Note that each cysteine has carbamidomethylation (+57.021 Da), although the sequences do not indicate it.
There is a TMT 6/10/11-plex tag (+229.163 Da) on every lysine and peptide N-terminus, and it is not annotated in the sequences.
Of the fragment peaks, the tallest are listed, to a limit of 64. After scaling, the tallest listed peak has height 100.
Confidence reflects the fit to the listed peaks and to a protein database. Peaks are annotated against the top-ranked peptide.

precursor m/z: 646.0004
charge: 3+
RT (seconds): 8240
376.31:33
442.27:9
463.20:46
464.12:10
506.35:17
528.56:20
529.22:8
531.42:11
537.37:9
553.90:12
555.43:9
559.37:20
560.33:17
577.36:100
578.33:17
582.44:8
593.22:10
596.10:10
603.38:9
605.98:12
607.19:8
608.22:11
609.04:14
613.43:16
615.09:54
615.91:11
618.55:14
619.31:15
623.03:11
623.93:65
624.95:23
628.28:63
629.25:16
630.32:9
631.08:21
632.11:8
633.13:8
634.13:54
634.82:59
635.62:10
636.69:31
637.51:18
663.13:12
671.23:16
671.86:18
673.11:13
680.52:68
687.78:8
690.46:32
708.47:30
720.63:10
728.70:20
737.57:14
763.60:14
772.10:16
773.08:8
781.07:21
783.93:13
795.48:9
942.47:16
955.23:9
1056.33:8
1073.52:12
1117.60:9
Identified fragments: 376.31 is y1, 463.20 is y2, 577.36 is y3, 690.46 is y4, 615.09 is y8^2, 506.35 is b2, 708.47 is b4, 795.48 is b5, 942.47 is b6, 1056.33 is b7, 529.22 is b7^2, 623.93 is b8^2, 680.52 is b9^2, 737.57 is b10^2, 781.07 is b11^2, 559.37 is y3-H2O, 464.12 is y2 M+1, 578.33 is y3 M+1
Assignment: YISDSM(ox)NW(kyn)LNSK
Conf.: 90%
Not ruled out: n/a
Mods: oxidation on M6 and oxidation to kynurenine on W8; Formula: C79[13C]8H136N18[15N]2O27S; Calculated mass: 1934.9814 Da; Error: -1.0 ppm; Matched intensity: 44%; Backbone bonds with an ion: 9 of 11; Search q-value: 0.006; Protein: Heat shock 70 kDa protein 4L (Hspa4l, P48722); Neutral mass: 1934.979 Da

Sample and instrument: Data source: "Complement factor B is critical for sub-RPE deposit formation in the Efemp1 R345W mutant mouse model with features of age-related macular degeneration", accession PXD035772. The sample was obtained from Mus musculus. Cleavage enzyme: trypsin. The instrument was Orbitrap Fusion Lumos, and the fragmentation method was CID. Fragment tolerance: 0.5 m/z.